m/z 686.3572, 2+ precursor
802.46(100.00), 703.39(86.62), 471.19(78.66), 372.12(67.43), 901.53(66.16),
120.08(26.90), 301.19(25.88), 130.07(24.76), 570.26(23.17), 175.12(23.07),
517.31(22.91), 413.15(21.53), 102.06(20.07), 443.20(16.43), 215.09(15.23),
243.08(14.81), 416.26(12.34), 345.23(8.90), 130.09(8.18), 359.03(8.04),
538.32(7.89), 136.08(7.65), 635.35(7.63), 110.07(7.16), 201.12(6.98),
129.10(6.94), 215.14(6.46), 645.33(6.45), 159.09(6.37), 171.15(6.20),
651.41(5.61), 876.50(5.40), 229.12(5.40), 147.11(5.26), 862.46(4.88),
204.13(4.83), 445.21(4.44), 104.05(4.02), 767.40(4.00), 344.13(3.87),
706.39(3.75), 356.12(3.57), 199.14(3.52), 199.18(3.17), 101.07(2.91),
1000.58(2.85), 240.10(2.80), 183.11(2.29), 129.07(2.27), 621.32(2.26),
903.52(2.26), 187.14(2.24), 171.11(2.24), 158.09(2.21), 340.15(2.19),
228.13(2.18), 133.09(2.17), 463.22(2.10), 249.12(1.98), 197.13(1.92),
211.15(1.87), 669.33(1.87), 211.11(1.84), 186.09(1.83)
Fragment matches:
- internal AG-CO, 101.07
- imm. E, 102.06
- internal AG, 129.07
- y1-NH3, 158.09
- imm. W, 159.09
- internal GL, 171.11
- internal VV-CO, 171.15
- y1, 175.12
- internal VV, 199.14
- internal VE-CO, 201.12
- internal VE-H2O, 211.11
- a2, 215.09
- internal VE, 229.12
- b2, 243.08
- a3, 344.13
- y3, 345.23
- b3, 372.12
- y4, 416.26
- a4, 443.20
- b4, 471.19
- y5, 517.31
- b5, 570.26
- b6, 669.33
- y6, 703.39
- y7, 802.46
- y8, 901.53
Rank 1: C[Pyro-carbamidomethyl]VEVVVWTAGLR (likely)

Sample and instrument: organism=Trypanosoma brucei. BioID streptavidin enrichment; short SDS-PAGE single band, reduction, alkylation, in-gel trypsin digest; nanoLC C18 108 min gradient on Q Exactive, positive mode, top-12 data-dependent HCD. Experimental condition: material: cells; time: bloodstream form. Peptides were generated by digestion with trypsin. Tandem mass spectra were obtained on Q Exactive. The software merged each recognised isotope cluster into one peak at charge 1.